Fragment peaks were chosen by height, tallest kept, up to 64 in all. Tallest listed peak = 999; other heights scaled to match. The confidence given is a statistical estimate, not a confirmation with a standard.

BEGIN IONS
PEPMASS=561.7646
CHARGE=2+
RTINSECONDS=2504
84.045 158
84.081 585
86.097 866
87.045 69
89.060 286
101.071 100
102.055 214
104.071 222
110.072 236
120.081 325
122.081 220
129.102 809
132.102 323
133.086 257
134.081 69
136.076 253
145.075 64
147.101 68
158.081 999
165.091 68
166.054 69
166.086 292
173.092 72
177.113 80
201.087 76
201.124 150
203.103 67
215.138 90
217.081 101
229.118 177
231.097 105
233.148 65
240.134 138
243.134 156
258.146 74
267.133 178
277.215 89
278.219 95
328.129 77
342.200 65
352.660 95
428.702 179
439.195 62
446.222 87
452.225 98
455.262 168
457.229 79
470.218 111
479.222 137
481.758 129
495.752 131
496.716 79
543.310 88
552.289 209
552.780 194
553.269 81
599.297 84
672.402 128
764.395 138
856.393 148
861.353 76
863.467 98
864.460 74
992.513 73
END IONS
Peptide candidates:
#1 KEGHFQETF (99%)
Theoretical neutral mass: 1121.5142 Da
Share of listed intensity explained: 27%
Cleavages seen: 5 of 8
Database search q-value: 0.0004
Source protein: Breast cancer type 2 susceptibility protein (BRCA2, P51587)
Precursor neutral mass: 1121.515 Da
Marked peaks: 166.086 = y1, 267.133 = y2, 258.146 = b2, 452.225 = b4, 599.297 = b5, 856.393 = b7, 428.702 = b7^2+, 479.222 = b8^2+, 240.134 = b2-H2O, 470.218 = b8-H2O^2+, 84.045 = immonium E-H2O, 84.081 = immonium K-NH3, 101.071 = immonium Q, 102.055 = immonium E, 110.072 = immonium H, 120.081 = immonium F

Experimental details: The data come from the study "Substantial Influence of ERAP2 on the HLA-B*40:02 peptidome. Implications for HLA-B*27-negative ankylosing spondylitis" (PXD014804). The sample was taken from Homo sapiens. Sample conditions: strain: HMy2.C1R transfected with HLA-B*40:02; material: B lymphoblastoid cells; extract: HLA class I-bound peptides (W6/32 immunoaffinity, acid elution). No protease step here; the peptides were measured undigested. The instrument in this experiment was Q Exactive; ions were fragmented by HCD.